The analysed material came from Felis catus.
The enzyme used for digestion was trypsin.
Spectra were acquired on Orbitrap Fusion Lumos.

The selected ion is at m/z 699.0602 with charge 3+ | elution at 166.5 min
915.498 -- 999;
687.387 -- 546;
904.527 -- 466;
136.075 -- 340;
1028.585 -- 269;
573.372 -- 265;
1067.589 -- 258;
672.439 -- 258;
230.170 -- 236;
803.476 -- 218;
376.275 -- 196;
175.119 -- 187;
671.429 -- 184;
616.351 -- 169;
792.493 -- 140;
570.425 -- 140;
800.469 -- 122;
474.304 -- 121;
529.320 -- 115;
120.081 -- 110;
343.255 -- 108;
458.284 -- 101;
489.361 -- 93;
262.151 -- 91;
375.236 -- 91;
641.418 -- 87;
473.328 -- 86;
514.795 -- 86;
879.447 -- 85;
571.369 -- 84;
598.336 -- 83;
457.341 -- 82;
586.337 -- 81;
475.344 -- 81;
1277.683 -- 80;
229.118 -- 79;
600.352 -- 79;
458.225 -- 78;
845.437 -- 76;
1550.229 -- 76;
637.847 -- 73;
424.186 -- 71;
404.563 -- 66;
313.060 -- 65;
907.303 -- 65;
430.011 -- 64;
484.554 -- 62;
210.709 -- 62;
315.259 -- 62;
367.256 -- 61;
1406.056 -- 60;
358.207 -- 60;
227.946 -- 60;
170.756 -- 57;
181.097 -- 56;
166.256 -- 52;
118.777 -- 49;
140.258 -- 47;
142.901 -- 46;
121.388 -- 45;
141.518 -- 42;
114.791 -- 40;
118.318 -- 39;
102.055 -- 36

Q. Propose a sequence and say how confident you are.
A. [TMT6plex]-LADSAIDLYTMVVVLSR
Reliability: 99%

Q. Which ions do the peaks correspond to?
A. b7 915.498, b5 687.387, y8 904.527, Imm-Y 136.075, b8 1028.585, y5 573.372, y9 1067.589, y6 672.439, cleaved tag 230.170, y7 803.476, y1 175.119, b4 616.351, b6 800.469, y4 474.304, b3 529.320, b1 343.255, y2 262.151, y3 375.236, b4-H2O 598.336, y11-H2O 1277.683, int. ID 229.118, a1 315.259, y3-NH3 358.207

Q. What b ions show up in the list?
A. b1, b3, b4, b5, b6, b7 and b8.